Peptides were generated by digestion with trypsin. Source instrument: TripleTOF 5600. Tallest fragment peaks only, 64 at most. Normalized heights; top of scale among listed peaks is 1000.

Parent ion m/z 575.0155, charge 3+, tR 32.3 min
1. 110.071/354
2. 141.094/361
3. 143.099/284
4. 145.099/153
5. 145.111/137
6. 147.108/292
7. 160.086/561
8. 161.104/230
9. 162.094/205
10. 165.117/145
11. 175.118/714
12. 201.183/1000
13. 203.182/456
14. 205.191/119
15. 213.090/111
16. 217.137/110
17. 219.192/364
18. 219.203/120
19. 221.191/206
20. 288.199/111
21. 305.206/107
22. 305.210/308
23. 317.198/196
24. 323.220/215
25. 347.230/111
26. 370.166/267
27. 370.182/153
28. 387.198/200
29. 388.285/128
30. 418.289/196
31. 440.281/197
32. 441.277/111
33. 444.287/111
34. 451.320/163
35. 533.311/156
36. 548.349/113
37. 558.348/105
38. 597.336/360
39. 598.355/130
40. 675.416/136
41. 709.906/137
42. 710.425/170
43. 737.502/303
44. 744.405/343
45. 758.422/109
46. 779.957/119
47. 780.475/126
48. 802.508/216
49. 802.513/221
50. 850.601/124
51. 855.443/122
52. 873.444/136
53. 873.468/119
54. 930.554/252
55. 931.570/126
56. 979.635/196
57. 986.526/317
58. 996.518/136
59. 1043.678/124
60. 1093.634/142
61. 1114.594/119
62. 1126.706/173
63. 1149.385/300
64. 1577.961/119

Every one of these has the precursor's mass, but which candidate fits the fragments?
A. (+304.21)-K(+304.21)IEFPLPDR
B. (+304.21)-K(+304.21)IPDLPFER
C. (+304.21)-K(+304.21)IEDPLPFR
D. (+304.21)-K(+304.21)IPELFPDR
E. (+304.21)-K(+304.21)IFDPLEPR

Answer: A
b and y ions matched: 10 for A, 5 for B, 7 for C, 6 for D and 5 for E.

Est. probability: 99%
Fragment matches: 175.118 (y1), 305.210 (intact tag), 370.166 (y3-NH3), 387.198 (y3), 597.336 (y5), 737.502 (b1), 744.405 (y6), 850.601 (b2), 855.443 (y7-H2O), 873.444 (y7), 979.635 (b3), 986.526 (y8), 1126.706 (b4)